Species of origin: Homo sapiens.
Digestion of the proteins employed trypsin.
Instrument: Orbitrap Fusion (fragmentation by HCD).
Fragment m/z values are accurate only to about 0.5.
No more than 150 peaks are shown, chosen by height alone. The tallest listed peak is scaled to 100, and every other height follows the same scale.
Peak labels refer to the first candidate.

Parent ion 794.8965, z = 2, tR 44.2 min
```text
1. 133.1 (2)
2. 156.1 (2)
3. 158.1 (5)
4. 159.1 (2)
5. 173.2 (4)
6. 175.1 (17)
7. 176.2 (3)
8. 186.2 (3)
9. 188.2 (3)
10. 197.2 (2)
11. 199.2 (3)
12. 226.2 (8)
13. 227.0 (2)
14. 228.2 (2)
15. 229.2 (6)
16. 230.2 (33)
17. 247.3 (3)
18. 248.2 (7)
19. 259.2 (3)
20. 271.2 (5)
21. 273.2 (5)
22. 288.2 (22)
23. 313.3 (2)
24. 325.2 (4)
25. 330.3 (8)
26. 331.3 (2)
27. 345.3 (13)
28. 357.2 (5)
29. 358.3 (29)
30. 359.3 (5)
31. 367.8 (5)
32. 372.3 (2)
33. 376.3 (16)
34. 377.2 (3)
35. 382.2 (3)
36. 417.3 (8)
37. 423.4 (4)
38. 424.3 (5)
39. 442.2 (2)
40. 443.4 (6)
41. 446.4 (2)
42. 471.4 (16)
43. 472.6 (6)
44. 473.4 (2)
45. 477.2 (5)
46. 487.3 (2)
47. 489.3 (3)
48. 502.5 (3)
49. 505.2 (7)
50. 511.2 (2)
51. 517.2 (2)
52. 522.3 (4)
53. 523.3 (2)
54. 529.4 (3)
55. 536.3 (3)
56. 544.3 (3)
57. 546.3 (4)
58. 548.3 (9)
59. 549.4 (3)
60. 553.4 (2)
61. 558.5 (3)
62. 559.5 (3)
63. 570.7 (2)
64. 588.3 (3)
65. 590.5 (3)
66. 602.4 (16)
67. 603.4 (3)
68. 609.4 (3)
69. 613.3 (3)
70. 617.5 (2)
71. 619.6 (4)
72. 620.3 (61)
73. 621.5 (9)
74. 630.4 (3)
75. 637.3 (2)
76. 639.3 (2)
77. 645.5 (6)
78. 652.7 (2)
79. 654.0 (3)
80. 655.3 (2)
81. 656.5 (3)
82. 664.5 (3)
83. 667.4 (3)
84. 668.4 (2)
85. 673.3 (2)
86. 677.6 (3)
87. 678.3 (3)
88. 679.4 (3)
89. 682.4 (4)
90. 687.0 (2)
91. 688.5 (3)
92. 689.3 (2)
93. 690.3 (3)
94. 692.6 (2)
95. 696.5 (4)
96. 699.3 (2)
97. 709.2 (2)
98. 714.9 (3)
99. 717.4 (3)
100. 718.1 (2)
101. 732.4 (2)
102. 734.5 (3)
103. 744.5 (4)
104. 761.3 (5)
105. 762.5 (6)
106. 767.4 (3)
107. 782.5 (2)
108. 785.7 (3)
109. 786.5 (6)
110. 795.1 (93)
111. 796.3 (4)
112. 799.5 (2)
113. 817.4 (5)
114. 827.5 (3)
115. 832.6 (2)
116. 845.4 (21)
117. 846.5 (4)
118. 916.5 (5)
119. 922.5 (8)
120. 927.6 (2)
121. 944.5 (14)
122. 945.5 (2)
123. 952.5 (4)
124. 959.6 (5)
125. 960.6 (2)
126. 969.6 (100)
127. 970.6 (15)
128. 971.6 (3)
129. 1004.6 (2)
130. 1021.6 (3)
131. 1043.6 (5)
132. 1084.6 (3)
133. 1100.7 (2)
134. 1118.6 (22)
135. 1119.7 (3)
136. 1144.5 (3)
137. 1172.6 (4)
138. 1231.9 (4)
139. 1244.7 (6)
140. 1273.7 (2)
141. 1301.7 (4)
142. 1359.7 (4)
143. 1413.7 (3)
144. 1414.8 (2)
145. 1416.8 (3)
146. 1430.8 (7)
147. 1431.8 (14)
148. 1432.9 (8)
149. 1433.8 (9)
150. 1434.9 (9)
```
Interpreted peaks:
- 175.1: y1
- 271.2: y2-NH3
- 288.2: y2
- 345.3: b1
- 417.3: y3
- 487.3: b2-H2O
- 505.2: b2
- 529.4: y4-NH3
- 546.3: y4
- 602.4: b3-H2O
- 603.4: b3-H2O isotope
- 620.3: b3
- 621.5: b3 isotope
- 645.5: y5
- 699.3: b4-H2O
- 717.4: b4
- 744.5: y6
- 827.5: b5-H2O
- 845.4: b5
- 846.5: b5 isotope
- 927.6: b6-NH3
- 944.5: b6
- 945.5: b6 isotope
- 969.6: y8
- 970.6: y8 isotope
- 1043.6: b7
- 1084.6: y9
- 1172.6: b8
- 1244.7: y10
- 1301.7: b9
Interpretation: (+229.16)-DC(+57.02)DPQVVEEIR
Confidence: 0.99
PTMs: a TMT 6/10/11-plex tag on the N-terminus and carbamidomethylation on C2
Chemical formula: C63[13C]4H110N17[15N]O24S
Calculated monoisotopic mass: 1587.7766 Da
Precursor mass error: +1.2 ppm
Intensity explained: 37%
Bond coverage: 10 of 10
Protein: Meiotic nuclear division protein 1 homolog (MND1, Q9BWT6)
Taxon: Homo sapiens